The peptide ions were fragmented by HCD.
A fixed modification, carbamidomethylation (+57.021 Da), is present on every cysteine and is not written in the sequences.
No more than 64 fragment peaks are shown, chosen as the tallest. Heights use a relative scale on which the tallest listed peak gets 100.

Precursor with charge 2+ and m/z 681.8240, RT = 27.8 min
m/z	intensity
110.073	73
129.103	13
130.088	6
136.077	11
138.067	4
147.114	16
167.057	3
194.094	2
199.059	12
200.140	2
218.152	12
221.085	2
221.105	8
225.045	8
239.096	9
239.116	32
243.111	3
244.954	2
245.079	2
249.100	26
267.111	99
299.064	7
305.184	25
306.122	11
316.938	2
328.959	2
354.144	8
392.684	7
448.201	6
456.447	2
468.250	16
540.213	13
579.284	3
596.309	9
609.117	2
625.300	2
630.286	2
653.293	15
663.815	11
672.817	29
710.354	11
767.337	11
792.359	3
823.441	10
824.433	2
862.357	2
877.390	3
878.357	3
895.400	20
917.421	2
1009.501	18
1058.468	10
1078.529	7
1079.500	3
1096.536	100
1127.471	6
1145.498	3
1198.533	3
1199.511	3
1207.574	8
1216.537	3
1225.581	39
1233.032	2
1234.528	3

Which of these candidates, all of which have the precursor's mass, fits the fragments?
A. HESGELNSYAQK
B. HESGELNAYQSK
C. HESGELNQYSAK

HESGELNQYSAK, candidate C. Totals of matched b and y ions: 13 for A, 13 for B and 20 for C.

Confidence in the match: 0.99
Interpreted peaks: 110.073: immonium H; 129.103: y1-H2O; 130.088: y1-NH3; 136.077: immonium Y; 147.114: y1; 200.140: y2-H2O; 218.152: y2; 239.116: a2; 243.111: int. NQ; 249.100: b2-H2O; 267.111: b2; 305.184: y3; 354.144: b3; 448.201: b8++; 468.250: y4; 540.213: b5; 579.284: y5-NH3; 596.309: y5; 625.300: a6; 653.293: b6; 672.817: p-H2O++; 710.354: y6; 767.337: b7; 823.441: y7; 877.390: b8-H2O; 895.400: b8; 1009.501: y9; 1058.468: b9; 1078.529: y10-H2O; 1079.500: y10-NH3; 1096.536: y10; 1145.498: b10; 1198.533: b11-H2O; 1199.511: b11-NH3; 1207.574: y11-H2O; 1216.537: b11; 1225.581: y11